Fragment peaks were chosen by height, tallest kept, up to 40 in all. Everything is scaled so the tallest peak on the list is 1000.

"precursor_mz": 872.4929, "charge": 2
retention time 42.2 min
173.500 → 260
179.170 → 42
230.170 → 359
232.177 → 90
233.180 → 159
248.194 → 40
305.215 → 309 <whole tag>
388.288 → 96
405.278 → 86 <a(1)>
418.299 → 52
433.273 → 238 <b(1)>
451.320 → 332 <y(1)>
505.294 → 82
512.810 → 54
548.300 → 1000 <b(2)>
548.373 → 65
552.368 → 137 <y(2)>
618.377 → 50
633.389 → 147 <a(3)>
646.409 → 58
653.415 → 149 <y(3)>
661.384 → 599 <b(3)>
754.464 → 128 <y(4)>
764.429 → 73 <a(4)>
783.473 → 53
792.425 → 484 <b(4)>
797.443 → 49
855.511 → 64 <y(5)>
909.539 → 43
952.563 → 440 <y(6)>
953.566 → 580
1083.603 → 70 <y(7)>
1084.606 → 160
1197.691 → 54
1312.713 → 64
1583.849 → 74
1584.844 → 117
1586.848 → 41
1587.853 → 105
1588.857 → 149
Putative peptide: [+304.2071]-QDIMPTTTTK[+304.2071]
How sure: very high, 99%
Not ruled out: none
Modified residues: a TMTpro tag on the N-terminus and a TMTpro tag on K10 | Molecular formula: C63[13C]14H132N14[15N]4O24S | Cleavages seen: 9 of 9 | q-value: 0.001 | Precursor neutral mass: 1742.971 Da

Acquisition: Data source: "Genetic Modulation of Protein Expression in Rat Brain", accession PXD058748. Source organism: Rattus norvegicus. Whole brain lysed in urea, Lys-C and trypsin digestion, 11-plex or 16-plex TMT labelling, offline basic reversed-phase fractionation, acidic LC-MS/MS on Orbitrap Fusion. The sample: material: whole brain. Peptides were generated by digestion with trypsin. MS2 spectra: HCD, acquired on Orbitrap Fusion.